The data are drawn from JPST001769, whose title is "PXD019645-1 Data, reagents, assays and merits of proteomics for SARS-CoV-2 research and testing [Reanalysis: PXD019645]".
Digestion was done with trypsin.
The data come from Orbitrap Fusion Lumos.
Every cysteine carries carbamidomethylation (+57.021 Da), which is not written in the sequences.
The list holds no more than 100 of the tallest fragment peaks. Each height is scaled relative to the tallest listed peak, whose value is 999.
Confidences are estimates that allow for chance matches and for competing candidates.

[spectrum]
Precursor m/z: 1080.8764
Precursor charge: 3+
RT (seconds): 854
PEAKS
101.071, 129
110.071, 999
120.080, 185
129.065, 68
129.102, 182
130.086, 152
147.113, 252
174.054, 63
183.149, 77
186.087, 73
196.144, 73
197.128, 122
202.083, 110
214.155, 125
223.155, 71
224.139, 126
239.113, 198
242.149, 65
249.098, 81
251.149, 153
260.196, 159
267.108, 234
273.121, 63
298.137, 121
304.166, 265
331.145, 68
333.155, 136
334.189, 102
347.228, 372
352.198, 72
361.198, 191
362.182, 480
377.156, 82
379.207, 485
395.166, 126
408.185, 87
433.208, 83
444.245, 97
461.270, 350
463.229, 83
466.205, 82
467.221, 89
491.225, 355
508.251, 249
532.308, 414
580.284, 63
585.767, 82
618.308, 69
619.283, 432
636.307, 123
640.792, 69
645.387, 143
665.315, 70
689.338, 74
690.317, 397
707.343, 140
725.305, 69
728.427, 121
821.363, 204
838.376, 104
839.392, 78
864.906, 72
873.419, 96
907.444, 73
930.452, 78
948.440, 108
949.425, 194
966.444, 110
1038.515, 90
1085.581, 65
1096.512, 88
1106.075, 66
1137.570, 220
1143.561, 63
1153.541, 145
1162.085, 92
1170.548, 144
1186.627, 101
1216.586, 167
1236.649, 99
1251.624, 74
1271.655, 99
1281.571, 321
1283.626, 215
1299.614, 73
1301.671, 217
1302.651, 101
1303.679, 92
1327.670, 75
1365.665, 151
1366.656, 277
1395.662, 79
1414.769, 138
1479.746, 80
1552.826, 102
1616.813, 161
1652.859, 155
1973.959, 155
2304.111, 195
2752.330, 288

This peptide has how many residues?
Number of residues: 28.

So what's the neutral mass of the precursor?
Result 3239.607 Da; calc: (m/z − 1.00728) × 3.

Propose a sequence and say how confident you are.
QLHEQAMQFGQLLTHLDTTQQM[Oxidation]IANSLK
ID confidence: 99%

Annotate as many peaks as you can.
147.113 → y_1
260.196 → y_2
347.228 → y_3
461.270 → y_4
532.308 → y_5
645.387 → y_6
1365.665 → y_12
242.149 → b_2
379.207 → b_3
508.251 → b_4
636.307 → b_5
707.343 → b_6
838.376 → b_7
966.444 → b_8
585.767 → b_10(2+)
129.102 → y_1-H2O
130.086 → y_1-NH3
444.245 → y_4-NH3
728.427 → y_7-CH4SO
1301.671 → y_12-CH4SO
1652.859 → y_15-CH4SO
224.139 → b_2-H2O
361.198 → b_3-H2O
362.182 → b_3-NH3
491.225 → b_4-NH3
619.283 → b_5-NH3
689.338 → b_6-H2O
690.317 → b_6-NH3
821.363 → b_7-NH3
948.440 → b_8-H2O
949.425 → b_8-NH3
1281.571 → b_11-NH3
640.792 → b_11-H2O(2+)
873.419 → b_15-NH3(2+)
1973.959 → b_17-NH3
2304.111 → b_20-NH3
1216.586 → b_21-NH3(2+)
101.071 → a_1
214.155 → a_2
186.087 → GQ internal
202.083 → NS internal
223.155 → LH-CO internal
239.113 → TH internal
249.098 → HE-H2O internal
251.149 → LH internal
267.108 → HE internal
273.121 → ANS internal
331.145 → QAM internal
333.155 → QFG internal
334.189 → LTH-H2O internal
352.198 → LTH internal
377.156 → HEQ-H2O internal
395.166 → HEQ internal
466.205 → HEQA internal
467.221 → THLD internal
110.071 → imm H
120.080 → imm F

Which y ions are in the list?
y1, y2, y3, y4, y5, y6 and y12.